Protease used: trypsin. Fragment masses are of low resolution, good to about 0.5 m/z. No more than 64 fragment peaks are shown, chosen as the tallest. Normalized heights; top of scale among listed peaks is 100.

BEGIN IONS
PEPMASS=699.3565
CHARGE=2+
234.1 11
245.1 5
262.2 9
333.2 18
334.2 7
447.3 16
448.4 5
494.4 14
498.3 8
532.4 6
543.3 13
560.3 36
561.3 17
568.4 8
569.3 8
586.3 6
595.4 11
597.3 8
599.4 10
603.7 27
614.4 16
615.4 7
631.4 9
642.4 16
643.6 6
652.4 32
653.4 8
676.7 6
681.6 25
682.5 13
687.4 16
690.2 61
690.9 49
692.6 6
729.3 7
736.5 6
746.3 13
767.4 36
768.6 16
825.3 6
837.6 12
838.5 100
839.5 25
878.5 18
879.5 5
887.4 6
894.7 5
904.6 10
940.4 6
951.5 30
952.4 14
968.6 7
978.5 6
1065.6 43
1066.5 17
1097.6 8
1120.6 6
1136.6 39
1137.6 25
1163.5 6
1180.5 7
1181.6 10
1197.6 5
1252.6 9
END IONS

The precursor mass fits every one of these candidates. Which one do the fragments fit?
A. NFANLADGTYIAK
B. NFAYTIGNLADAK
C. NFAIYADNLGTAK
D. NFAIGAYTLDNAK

NFANLADGTYIAK, listed as A.

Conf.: 0.99
Interpreted peaks:
y4: 494.4
y5: 595.4
y6: 652.4
y7: 767.4
y8: 838.5
y9: 951.5
y10: 1065.6
y11: 1136.6
y12(2+): 642.4
b2: 262.2
b3: 333.2
b4: 447.3
b5: 560.3
b6: 631.4
b7: 746.3
b11: 1180.5
b2-NH3: 245.1
b5-NH3: 543.3
b6-NH3: 614.4
b7-NH3: 729.3
b9-NH3: 887.4
b11-NH3: 1163.5
a2: 234.1
a5: 532.4
parent-H2O(2+): 690.2
b4+i: 448.4
b5+i: 561.3
b6-NH3+i: 615.4
y6+i: 653.4
y7+i: 768.6
y8+i: 839.5
y9+i: 952.4
y10+i: 1066.5
y11+i: 1137.6